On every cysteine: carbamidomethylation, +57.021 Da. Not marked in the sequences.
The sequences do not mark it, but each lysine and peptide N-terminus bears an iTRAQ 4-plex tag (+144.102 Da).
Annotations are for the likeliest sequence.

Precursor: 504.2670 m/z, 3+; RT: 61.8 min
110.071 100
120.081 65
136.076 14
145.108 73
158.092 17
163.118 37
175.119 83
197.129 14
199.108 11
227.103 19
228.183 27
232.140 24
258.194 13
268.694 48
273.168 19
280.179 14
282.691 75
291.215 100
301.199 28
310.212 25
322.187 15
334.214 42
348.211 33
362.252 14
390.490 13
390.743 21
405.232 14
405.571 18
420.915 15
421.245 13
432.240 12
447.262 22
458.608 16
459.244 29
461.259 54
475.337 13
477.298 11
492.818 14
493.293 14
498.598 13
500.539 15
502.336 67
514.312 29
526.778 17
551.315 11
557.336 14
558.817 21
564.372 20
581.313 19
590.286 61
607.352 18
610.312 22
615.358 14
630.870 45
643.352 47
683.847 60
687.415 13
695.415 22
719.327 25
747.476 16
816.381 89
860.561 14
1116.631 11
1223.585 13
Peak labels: 110.071 imm. H, 816.381 y6, 175.119 y1, 282.691 b2++, 145.108 intact tag, 120.081 imm. F, 590.286 y4, 461.259 b5++, 348.211 b3++, 459.244 y3, 719.327 y5, 610.312 y8++, 695.415 b3, 564.372 b2, 158.092 y1-NH3, 526.778 b6++, 322.187 y2
Call: FKMPEMHFR
Assignment confidence: 99%
Alternative assignments: n/a
Elemental formula: C64[13C]6H107N17[15N]2O14S2 | Precursor mass error: -2.4 ppm | Cleavages seen: 8 of 8 | Protein: Neuroblast differentiation-associated protein AHNAK (AHNAK, Q09666) | Species: Homo sapiens | Order not shown by the fragments: none

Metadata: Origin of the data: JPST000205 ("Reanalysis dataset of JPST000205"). The biological source of the sample is Homo sapiens. Sample conditions: strain: HCT116; material: cells; health: colorectal cancer; itraq mix: metastatic clone (116, 117) vs non-metastatic parent clone (114, 115). The proteins underwent trypsin digestion. The instrument in this experiment was LTQ Orbitrap Velos.